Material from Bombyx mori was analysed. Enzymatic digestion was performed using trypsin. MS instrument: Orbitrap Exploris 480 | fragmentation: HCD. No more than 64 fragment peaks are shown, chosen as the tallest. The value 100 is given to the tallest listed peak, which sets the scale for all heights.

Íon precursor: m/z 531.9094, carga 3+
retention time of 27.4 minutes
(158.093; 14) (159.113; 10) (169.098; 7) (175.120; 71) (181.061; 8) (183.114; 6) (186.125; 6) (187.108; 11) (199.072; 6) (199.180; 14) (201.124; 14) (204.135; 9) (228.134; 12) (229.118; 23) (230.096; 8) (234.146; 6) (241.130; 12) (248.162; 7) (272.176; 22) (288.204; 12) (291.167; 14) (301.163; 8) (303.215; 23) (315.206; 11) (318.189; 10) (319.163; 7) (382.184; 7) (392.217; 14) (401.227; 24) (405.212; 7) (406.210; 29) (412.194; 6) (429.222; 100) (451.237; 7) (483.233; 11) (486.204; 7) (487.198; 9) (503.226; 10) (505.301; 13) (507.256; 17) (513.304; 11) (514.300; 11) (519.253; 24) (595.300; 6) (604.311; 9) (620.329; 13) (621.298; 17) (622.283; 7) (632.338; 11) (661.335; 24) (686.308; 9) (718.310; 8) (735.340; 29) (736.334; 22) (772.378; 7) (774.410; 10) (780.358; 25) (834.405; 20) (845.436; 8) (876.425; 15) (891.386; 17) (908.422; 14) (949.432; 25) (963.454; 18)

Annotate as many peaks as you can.
y2 (234.146); y3 (291.167); b3 (301.163); y4 (392.217); a4 (401.227); b4-NH3 (412.194); b4 (429.222); y5 (505.301); y6 (620.329); b6 (686.308); y7 (780.358); y8-NH3 (891.386); y8 (908.422)

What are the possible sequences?
#1 RGSQPC(cam)QC(cam)DLTGSK | 0.99

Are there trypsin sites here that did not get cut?
The chain stayed uncut after R1, which makes 1.